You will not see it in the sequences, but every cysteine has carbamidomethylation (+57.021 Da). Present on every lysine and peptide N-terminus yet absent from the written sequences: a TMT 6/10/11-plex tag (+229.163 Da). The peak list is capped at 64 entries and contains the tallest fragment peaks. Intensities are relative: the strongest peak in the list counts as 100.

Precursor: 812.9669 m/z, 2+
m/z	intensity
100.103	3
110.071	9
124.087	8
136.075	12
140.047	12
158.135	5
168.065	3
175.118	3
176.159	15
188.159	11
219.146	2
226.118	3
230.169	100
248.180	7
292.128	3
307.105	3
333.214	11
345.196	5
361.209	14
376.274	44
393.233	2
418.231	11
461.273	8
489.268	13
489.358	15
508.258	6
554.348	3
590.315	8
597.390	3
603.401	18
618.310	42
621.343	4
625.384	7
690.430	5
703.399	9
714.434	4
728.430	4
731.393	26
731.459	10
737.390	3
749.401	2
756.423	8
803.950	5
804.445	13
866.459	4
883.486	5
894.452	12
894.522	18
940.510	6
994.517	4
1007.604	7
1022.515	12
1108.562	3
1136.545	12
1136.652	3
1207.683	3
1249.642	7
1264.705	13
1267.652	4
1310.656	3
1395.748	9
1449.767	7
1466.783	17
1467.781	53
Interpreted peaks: {"y1": 376.274, "y2": 489.358, "y3": 603.401, "y4": 731.459, "y5": 894.522, "y6": 1007.604, "y7": 1136.652, "y8": 1207.683, "y9": 1264.705, "b1": 361.209, "b2": 418.231, "b3": 489.268, "b4": 618.310, "b5": 731.393, "b6": 894.452, "b7": 1022.515, "b9": 1249.642, "y4-NH3": 714.434, "a1": 333.214, "a3": 461.273, "a4": 590.315, "a5": 703.399, "a6": 866.459, "a7": 994.517, "p-H2O(2+)": 803.950, "p-NH3(2+)": 804.445, "internal-YQ": 292.128, "imm. Y": 136.075, "intact tag": 230.169}
Candidate: MGAEIYQNLK
Assignment confidence: 90%
Modifications: only the fixed ones
Theoretical neutral mass: 1623.9060 Da
Mass error: +8.1 ppm
Protein: Enolase (NEMVEDRAFT_v1g229475, A7S5Z0)
Position in protein: 184-193
Organism: Nematostella vectensis
Order not shown by the fragments: none

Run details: organism=Nematostella vectensis. Sample details: material: decellularized mesoglea (extracellular matrix). Digestion was done with trypsin. MS/MS acquired on Q Exactive.